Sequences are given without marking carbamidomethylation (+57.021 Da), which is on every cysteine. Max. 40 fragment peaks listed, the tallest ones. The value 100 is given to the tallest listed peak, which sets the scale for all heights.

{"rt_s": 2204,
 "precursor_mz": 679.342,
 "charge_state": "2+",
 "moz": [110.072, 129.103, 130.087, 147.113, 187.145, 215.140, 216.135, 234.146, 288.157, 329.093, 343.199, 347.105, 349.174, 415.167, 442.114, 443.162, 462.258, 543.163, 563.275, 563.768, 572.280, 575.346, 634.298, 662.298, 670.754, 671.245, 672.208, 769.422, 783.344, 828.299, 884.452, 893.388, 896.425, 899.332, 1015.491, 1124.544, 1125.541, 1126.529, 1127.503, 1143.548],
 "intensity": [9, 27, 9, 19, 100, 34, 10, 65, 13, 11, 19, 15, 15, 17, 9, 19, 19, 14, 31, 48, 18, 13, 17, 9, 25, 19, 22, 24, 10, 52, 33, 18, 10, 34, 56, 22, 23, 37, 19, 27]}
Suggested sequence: TLQMDGHILDSK, 99%
Mods: none; Protein's organism: Homo sapiens; Observed mass: 1356.669 Da
Ion assignments: 147.113 -> y(1); 234.146 -> y(2); 349.174 -> y(3); 462.258 -> y(4); 575.346 -> y(5); 769.422 -> y(7); 884.452 -> y(8); 1015.491 -> y(9); 1143.548 -> y(10); 572.280 -> y(10)(2+); 215.140 -> b(2); 343.199 -> b(3); 783.344 -> b(7); 896.425 -> b(8); 1124.544 -> b(10); 129.103 -> y(1)-18; 130.087 -> y(1)-17; 216.135 -> y(2)-18; 1125.541 -> y(10)-18; 1126.529 -> y(10)-17; 563.275 -> y(10)-18(2+); 563.768 -> y(10)-17(2+); 187.145 -> a(2); 110.072 -> imm. H

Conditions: Derived from Homo sapiens. Spectra were acquired by HCD fragmentation.